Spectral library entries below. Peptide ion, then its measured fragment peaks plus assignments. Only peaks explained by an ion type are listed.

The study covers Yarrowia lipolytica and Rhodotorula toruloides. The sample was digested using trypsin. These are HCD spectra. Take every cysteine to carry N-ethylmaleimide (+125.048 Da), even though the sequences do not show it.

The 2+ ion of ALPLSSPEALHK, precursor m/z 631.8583
110.070: 3 (imm(H))
130.086: 2 (y1-NH3)
147.112: 2 (y1)
157.132: 8 (a2)
183.148: 13 (int LP-CO)
185.128: 4 (b2)
211.143: 11 (int LP)
251.148: 3 (int LH)
282.181: 3 (b3)
284.171: 2 (y2)
298.174: 4 (int PLS)
385.207: 4 (int PLSS)
530.792: 12 (y10-H2O++)
539.798: 100 (y10++)
694.386: 12 (y6)
781.419: 8 (y7)
868.452: 31 (y8)
981.535: 9 (y9)
1078.586: 18 (y10)
Match probability: 99%

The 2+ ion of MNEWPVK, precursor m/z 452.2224
129.101: 8 (y1-H2O)
130.085: 12 (y1-NH3)
147.112: 29 (y1)
159.091: 7 (imm(W))
169.133: 8 (int PV-CO)
197.128: 12 (int PV)
218.095: 2 (a2)
226.082: 2 (int NE-H2O)
229.063: 12 (b2-NH3)
244.092: 7 (int NE)
246.090: 18 (b2)
246.180: 7 (y2)
284.136: 1 (int WP)
288.135: 1 (int EW-CO)
298.118: 1 (int EW-H2O)
316.129: 3 (int EW)
325.223: 3 (y3-H2O)
343.233: 78 (y3)
358.107: 4 (b3-NH3)
375.133: 13 (b3)
383.208: 4 (int WPV)
386.704: 1 (y6++)
430.171: 5 (int NEW)
443.709: 7 (precursor-NH3++)
511.302: 4 (y4-H2O)
512.282: 3 (y4-NH3)
527.225: 3 (int NEWP)
529.313: 33 (y4)
544.187: 3 (b4-NH3)
561.211: 3 (b4)
640.345: 10 (y5-H2O)
641.242: 1 (b5-NH3)
658.356: 36 (y5)
754.388: 3 (y6-H2O)
755.371: 27 (y6-NH3)
757.340: 2 (b6)
772.399: 100 (y6)
Match probability: 99%

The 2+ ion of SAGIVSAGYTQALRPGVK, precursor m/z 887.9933
216.097: 20 (b3)
301.186: 29 (a4)
311.170: 9 (b4-H2O)
329.180: 35 (b4)
400.254: 25 (y4)
410.239: 6 (b5-H2O)
428.252: 10 (b5)
515.275: 5 (b6)
556.359: 11 (y5)
669.434: 6 (y6)
674.371: 23 (y13++)
723.907: 33 (y14++)
740.473: 6 (y7)
808.961: 15 (y16++)
868.543: 9 (y8)
878.982: 10 (precursor-H2O++)
969.579: 22 (y9)
1132.638: 18 (y10)
1189.666: 70 (y11)
1260.701: 38 (y12)
1347.737: 100 (y13)
1375.730: 17 (b14)
1446.802: 46 (y14)
Match probability: 99%